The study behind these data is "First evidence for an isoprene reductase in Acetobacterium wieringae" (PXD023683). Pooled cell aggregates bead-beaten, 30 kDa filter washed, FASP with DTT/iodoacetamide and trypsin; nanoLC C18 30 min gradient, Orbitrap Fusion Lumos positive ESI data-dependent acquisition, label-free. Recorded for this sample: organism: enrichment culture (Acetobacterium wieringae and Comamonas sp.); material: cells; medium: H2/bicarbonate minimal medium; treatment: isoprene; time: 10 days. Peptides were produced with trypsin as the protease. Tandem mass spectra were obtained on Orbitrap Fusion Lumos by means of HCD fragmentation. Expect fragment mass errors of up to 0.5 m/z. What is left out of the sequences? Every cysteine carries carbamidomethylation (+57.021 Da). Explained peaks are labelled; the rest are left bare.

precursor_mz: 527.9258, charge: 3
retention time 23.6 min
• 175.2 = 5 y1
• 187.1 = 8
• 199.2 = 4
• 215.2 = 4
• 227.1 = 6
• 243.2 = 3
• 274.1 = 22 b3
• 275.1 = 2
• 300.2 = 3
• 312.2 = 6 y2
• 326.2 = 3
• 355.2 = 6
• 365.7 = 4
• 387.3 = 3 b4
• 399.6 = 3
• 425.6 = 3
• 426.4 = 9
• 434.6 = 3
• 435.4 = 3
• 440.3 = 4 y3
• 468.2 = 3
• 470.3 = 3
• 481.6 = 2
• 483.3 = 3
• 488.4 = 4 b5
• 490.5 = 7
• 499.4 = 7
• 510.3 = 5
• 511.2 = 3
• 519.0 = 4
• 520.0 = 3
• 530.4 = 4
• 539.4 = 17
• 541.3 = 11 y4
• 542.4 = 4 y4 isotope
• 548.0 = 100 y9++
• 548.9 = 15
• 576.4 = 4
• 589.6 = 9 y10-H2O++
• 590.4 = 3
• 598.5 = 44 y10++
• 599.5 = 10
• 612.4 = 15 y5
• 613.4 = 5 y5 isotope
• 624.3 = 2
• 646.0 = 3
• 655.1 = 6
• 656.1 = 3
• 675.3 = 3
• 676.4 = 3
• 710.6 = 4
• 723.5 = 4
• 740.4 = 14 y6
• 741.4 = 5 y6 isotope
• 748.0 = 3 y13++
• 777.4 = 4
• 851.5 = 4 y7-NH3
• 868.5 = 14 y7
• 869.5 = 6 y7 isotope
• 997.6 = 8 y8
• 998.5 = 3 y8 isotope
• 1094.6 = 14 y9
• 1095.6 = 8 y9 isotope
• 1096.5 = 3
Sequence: SGELTPEQQATQHR (firm)
Modified residues: none | Chemical formula: C64H104N22O25 | Theoretical neutral mass: 1580.7543 Da | Mass error: +0.8 ppm | Matched intensity: 62% | Bonds covered: 12 of 13 | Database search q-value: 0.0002 | Order not shown by the fragments: G2-E3